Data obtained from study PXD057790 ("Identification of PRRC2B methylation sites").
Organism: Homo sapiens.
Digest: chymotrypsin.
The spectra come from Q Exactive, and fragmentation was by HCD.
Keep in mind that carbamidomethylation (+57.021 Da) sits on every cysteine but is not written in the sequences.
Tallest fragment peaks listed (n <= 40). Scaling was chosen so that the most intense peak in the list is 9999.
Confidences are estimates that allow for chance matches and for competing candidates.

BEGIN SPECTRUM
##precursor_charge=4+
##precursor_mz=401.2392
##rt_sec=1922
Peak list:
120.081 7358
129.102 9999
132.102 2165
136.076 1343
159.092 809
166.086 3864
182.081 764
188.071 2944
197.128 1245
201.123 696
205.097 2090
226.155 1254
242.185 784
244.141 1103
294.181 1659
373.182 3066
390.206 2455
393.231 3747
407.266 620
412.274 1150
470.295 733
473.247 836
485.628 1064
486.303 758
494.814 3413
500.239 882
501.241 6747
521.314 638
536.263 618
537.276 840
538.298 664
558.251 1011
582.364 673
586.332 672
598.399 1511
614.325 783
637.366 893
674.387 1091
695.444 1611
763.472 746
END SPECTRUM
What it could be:
1) RSEQLPKKDIIKF	99%
Backbone bonds with an ion: 8 of 12
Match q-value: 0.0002
Protein's organism: Homo sapiens
Residues the ladder does not order: R1-S2, P6-K7, K8-I10
Explained peaks: y1 166.086, y2 294.181, y3 407.266, y6 763.472, y8²⁺ 494.814, b2 244.141, b3 373.182, b4 501.241, b5 614.325, y8-NH3²⁺ 486.303, a4 473.247, a5 586.332, internal KDII 470.295, internal PKKDI 582.364, internal PKKDII 695.444, F immonium 120.081